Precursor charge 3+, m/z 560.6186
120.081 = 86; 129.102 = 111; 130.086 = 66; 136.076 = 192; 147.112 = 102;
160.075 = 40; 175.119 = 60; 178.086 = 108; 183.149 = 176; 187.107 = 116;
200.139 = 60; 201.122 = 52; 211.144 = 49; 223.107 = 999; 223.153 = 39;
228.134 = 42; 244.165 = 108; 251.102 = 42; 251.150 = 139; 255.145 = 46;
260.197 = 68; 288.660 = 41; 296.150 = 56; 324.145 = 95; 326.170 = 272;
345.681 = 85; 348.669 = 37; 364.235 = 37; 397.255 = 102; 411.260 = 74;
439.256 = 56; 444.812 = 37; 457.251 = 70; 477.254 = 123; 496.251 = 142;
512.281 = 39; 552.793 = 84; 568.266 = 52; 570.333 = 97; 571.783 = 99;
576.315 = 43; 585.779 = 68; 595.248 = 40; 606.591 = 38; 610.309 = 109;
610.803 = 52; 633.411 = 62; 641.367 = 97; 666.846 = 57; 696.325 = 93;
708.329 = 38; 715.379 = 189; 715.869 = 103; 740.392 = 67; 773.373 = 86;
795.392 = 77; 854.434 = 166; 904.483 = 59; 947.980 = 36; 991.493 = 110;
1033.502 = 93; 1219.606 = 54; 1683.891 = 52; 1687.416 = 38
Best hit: SYPLDIHS[Formyl]VQDHLK, very likely, 85%
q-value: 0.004
Fragment assignments: 223.11 is a2; 326.17 is int PLD; 136.08 is imm Y; 715.38 is y12(2+); 183.15 is int PL-CO; 854.43 is y7; 496.25 is y8(2+); 251.15 is int IH; 477.25 is y12(3+); 129.10 is y1-H2O; 991.49 is y8; 610.31 is y10(2+); 397.26 is y3; 147.11 is y1; 552.79 is y9(2+); 260.20 is y2; 130.09 is y1-NH3; 200.14 is int VQ-CO; 666.85 is y11(2+); 439.26 is int PLDI; 1219.61 is y10; 211.14 is int PL; 576.32 is int PLDIH; 251.10 is b2; 228.13 is int VQ; 512.28 is y4; 223.15 is int IH-CO

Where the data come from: Protease: trypsin. The spectra come from Q Exactive, and fragmentation was by HCD.